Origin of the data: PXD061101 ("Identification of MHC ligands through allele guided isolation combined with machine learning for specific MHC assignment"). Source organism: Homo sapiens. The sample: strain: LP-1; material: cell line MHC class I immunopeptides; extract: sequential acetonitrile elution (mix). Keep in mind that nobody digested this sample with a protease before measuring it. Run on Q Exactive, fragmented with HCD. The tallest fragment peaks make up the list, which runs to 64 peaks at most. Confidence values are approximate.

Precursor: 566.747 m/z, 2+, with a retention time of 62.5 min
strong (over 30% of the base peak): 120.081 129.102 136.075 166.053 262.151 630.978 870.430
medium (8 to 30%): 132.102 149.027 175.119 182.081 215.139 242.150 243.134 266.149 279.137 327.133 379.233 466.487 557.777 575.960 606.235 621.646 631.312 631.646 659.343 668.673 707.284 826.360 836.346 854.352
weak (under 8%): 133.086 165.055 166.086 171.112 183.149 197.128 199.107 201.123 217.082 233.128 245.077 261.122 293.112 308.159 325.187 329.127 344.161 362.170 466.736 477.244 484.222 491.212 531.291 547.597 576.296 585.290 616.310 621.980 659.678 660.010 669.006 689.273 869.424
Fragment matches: 120.081 (F immonium) | 136.075 (Y immonium) | 166.053 (y_1+) | 171.112 (a_2+) | 199.107 (b_2+) | 215.139 (y_2-CH4SO+) | 279.137 (y_2+) | 344.161 (b_3-H2O+) | 362.170 (b_3+) | 491.212 (internal PYTE) | 689.273 (b_6-H2O+) | 707.284 (b_6+) | 826.360 (a_7+) | 836.346 (b_7-H2O+) | 854.352 (b_7+)
Peptide call: TPYTEDFLM[Oxidation]
Reliability: 0.99
PTMs: oxidation on M9
Elemental formula: C51H73N9O18S
Cleavages seen: 5 of 8
Source protein: Ubiquitin carboxyl-terminal hydrolase 34 (USP34, Q70CQ2)
Position in protein: 2116-2124
Measured neutral mass: 1131.479 Da
Residues whose order the peaks leave open: T1-P2, T4-D6